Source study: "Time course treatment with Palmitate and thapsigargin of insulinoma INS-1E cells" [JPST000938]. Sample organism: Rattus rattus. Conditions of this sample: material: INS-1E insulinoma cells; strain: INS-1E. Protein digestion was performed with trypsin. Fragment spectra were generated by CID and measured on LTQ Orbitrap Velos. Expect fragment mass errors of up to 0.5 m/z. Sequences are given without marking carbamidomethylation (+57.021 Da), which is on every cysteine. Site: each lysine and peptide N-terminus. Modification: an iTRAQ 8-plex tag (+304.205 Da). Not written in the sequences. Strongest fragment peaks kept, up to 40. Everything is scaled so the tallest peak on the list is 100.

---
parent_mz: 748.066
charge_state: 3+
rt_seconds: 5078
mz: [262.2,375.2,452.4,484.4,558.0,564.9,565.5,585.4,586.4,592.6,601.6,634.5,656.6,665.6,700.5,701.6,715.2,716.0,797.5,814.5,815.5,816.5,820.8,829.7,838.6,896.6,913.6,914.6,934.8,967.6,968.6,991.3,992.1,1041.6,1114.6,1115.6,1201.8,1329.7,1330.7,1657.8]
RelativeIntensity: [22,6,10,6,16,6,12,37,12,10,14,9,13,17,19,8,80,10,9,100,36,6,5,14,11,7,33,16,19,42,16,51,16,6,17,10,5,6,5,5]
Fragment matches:
262.2	y2
375.2	y3
585.4	y5
700.5	y6
814.5	y7
913.6	y8
1041.6	y9
564.9	y10++
452.4	b1
565.5	b2
838.6	b4
967.6	b5
484.4	b5++
1114.6	b6
558.0	b6++
1201.8	b7
601.6	b7++
1329.7	b8
665.6	b8++
715.2	b9++
1657.8	b11
829.7	b11++
934.8	b13++
991.3	b14++
797.5	y7-NH3
656.6	b8-H2O++
586.4	y5 13C
701.6	y6 13C
815.5	y7 13C
914.6	y8 13C
968.6	b5 13C
1115.6	b6 13C
1330.7	b8 13C
Candidates, best first: {"FLCLEFSQVNDPLISR": "secure"}
PTMs: only the fixed ones
Monoisotopic mass: 2241.1770 Da
Share of listed intensity explained: 91%
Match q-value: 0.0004
Protein: 2-methoxy-6-polyprenyl-1,4-benzoquinol methylase, mitochondrial (Coq5, Q4G064)
Residues: 242-257
Measured neutral mass: 2241.176 Da